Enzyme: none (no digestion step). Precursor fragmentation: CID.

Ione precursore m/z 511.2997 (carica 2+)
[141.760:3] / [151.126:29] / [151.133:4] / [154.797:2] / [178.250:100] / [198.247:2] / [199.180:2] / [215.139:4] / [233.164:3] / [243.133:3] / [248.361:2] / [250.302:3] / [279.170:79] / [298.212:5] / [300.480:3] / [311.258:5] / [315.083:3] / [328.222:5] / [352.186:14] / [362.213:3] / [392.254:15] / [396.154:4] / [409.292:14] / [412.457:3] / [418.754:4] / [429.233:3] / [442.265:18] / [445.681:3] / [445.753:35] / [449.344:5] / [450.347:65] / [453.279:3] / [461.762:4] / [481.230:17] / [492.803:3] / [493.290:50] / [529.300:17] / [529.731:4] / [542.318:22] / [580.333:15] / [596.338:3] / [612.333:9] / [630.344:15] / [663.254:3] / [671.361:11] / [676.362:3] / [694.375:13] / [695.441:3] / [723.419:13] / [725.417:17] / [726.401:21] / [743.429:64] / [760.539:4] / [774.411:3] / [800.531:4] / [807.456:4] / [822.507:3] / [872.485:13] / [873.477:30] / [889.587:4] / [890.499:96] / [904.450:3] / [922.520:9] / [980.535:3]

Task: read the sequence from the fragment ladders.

For precursor m/z 511.2997 and charge 2+: neutral mass 1020.585 Da.

The y series is read from the C-terminus and starts from water plus a proton (19.018):
y2 279.170: +260.152 = perhaps F + L/I (order unknown)
y3 392.254: +113.084 = L/I
y5 580.333: +188.079 = perhaps G + M, or S + T (order unknown)
y6 694.375: +114.042 = N
y7 807.456: +113.081 = L/I
Remainder from the last y ion to MH+: 214.14 = perhaps L/I + T (order unknown)

The b series goes from the N-terminus, and its starting value is a proton (1.007):
b2 215.139: +214.132 = perhaps L/I + T (order unknown)
b3 328.222: +113.083 = L/I
b4 442.265: +114.043 = N
b5 529.300: +87.035 = S
b6 630.344: +101.044 = T
b7 743.429: +113.085 = L/I
b8 890.499: +147.070 = F
Last b ion to MH+ minus water: 113.08 = L/I

These steps get as far as [214.132]LNSTLFL, leaving the gaps open. L stands for leucine or isoleucine, which have the same mass.

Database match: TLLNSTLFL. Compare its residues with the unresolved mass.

The gap of 214.132 is TL, calculated 214.132.
Its calculated mass is 1020.586 Da, and the precursor gives 1020.585.

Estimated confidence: 0.99
Labelled peaks:
y2: 279.170
y3: 392.254
y5: 580.333
y6: 694.375
y7: 807.456
b2: 215.139
b3: 328.222
b4: 442.265
b5: 529.300
b6: 630.344
b7: 743.429
b8: 890.499
y6-H2O: 676.362
b6-H2O: 612.333
b7-H2O: 725.417
b7-NH3: 726.401
b8-H2O: 872.485
b8-NH3: 873.477